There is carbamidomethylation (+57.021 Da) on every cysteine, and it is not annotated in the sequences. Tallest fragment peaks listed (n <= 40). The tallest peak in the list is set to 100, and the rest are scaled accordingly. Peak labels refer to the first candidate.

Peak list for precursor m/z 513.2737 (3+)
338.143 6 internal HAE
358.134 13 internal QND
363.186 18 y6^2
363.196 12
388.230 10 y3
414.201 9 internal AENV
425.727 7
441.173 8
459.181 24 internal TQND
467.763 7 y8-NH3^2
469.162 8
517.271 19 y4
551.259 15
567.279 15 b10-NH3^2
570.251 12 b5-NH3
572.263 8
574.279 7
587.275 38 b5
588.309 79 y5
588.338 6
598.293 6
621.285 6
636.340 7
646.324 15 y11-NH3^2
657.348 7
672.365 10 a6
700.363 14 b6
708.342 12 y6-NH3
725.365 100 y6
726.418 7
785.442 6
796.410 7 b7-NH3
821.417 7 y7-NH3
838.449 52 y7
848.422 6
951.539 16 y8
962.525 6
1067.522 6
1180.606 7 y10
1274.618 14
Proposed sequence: KTQNDLIHAENVR
Chance of being right: 0.50
Other possibilities: KTQNDIIHAENVR 0.50
Leucine and isoleucine cannot be told apart here.
Measured neutral mass: 1536.799 Da

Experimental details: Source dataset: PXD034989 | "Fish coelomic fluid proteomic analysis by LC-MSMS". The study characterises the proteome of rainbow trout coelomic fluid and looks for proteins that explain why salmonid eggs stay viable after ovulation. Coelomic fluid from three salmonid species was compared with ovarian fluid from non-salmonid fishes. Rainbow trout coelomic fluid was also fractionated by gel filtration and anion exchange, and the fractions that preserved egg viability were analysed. The protease here was trypsin. MS used: timsTOF Pro.